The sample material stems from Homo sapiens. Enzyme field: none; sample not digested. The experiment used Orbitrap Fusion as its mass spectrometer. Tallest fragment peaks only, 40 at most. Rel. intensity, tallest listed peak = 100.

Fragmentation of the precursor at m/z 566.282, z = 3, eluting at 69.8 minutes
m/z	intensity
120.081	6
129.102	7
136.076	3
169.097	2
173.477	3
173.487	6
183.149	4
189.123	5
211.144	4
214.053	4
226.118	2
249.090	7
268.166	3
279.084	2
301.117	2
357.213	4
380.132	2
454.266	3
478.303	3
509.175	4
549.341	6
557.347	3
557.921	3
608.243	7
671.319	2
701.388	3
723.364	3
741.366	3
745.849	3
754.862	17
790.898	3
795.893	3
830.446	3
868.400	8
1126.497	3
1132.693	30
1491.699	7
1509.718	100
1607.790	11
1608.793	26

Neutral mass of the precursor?
Applying (m/z − 1.00728) × 3 yields 1695.824 Da.

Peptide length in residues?
Residue count: 15.

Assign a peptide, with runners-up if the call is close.
TM(ox)MEVFLQEKSPAVA [very likely]

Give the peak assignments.
120.081 (immonium F); 189.123 (y2); 249.090 (b2); 268.166 (int(PAV)); 357.213 (y4); 380.132 (b3); 509.175 (b4); 608.243 (b5); 701.388 (y7); 745.849 (b13-H2O(2+)); 754.862 (b13(2+)); 795.893 (b14-NH3(2+)); 868.400 (b7); 1491.699 (b13-NH3); 1607.790 (b14)